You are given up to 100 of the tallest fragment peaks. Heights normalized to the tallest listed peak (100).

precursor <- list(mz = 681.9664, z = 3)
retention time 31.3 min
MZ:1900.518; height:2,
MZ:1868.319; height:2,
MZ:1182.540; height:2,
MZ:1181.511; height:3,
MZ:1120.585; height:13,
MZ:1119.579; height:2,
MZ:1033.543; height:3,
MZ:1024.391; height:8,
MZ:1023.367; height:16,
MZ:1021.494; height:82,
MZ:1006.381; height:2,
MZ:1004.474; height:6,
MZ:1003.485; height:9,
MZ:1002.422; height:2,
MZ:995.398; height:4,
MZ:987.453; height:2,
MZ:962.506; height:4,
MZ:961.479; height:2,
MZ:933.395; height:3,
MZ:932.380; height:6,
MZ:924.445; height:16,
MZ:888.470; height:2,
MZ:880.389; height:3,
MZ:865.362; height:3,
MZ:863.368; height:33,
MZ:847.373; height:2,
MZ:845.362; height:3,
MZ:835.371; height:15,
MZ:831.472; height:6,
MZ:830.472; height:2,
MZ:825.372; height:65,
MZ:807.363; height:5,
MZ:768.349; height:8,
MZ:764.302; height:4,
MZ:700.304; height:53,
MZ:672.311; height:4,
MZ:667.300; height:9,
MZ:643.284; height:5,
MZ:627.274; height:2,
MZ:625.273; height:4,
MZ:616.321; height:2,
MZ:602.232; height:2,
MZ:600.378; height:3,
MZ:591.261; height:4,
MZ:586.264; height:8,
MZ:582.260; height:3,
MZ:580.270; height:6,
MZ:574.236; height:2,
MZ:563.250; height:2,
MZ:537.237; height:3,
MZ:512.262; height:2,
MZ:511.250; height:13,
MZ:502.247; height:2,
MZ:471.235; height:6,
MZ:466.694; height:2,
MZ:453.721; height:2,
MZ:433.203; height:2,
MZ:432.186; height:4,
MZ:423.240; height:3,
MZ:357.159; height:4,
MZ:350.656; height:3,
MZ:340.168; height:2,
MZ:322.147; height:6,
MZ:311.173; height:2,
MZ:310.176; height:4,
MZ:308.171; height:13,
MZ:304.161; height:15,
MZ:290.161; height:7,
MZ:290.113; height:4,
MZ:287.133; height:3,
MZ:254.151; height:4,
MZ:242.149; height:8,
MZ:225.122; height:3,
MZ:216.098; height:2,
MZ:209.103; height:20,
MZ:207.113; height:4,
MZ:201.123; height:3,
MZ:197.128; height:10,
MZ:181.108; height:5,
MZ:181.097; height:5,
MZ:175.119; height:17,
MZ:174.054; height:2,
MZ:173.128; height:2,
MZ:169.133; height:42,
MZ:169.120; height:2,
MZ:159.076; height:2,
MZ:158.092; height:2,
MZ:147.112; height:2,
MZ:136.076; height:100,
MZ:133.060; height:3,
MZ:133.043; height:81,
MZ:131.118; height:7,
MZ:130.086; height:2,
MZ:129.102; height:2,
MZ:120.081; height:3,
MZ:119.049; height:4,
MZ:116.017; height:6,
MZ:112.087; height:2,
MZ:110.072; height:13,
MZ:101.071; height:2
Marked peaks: 175.12 = y1 +R, 304.16 = y2 +E, 433.20 = y3 +E, 580.27 = y4 +F, 667.30 = y5 +S, 768.35 = y6 +T, 825.37 = y7 +G, 924.45 = y8 +V, 1021.49 = y9 +P, 511.25 = y9 2+, 1181.51 = y10 +C(cam), 591.26 = y10 2+, 209.10 = b2 +HA, 308.17 = b3 +V, 471.24 = b4 +Y, 586.26 = b5 +D, 643.28 = b6 +G, 322.15 = b6 2+, 700.30 = b7 +G, 350.66 = b7 2+, 863.37 = b8 +Y, 432.19 = b8 2+, 158.09 = y1-NH3, 287.13 = y2-NH3, 563.25 = y4-NH3, 807.36 = y7-H2O, 453.72 = y8-H2O 2+, 1003.49 = y9-H2O, 1004.47 = y9-NH3, 502.25 = y9-H2O 2+, 582.26 = y10-H2O 2+, 290.16 = b3-H2O, 625.27 = b6-H2O, 845.36 = b8-H2O, 181.11 = a2, 672.31 = a7, 835.37 = a8, 159.08 = internal-GT, 169.13 = internal-PV-CO, 197.13 = internal-PV, 254.15 = internal-PVG, 357.16 = internal-C(cam)PV, 110.07 = H immonium, 112.09 = R-NH3 immonium, 120.08 = F immonium, 133.04 = C(cam) immonium, 136.08 = Y immonium
Candidate sequences: {"HAVYDGGYC(cam)PVGTSFEER": "almost certain"}
Mods: carbamidomethylation on C9
Monoisotopic mass: 2042.8792 Da
Precursor error: -0.9 ppm
Share of listed intensity explained: 80%
Backbone bonds with an ion: 16 of 17
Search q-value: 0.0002
Order taken from the database: H1-A2

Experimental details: Proteins were subjected to digestion with trypsin. Fragmentation was carried out by HCD, with Q Exactive HF as the instrument.